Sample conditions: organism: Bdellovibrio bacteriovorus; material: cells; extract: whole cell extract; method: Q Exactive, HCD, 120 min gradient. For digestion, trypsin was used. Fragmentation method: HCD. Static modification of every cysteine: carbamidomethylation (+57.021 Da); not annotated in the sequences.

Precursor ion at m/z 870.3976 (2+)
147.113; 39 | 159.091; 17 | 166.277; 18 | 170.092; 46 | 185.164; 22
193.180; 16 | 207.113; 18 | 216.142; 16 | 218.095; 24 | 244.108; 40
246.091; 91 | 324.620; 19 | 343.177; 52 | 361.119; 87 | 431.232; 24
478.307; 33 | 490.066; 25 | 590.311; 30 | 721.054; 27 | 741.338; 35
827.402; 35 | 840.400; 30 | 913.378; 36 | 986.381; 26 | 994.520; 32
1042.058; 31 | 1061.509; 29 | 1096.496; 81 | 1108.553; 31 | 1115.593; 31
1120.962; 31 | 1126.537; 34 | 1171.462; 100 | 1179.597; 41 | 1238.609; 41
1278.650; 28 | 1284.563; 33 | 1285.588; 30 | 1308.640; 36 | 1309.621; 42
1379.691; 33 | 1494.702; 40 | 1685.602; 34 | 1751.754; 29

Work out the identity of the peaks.
147.113 → y(1) +K
478.307 → y(4) +ALF
994.520 → y(8)
1108.553 → y(9) +N
1308.640 → y(11) +AE
1379.691 → y(12) +A
1494.702 → y(13) +D
246.091 → b(2) +NM
361.119 → b(3) +D
590.311 → y(5)-NH3
218.095 → a(2)

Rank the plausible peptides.
NMDAAENCVQEALFK
ID confidence: probable, 90%

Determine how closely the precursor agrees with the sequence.
Against the calculated m/z of 870.3900, the error is +8.7 ppm.

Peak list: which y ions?
y1, y4, y8, y9, y11, y12 and y13.

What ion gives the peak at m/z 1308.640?
The signal at m/z 1308.640 corresponds to y(11), namely the last 11 residues (AENCVQEALFK), charge 1+.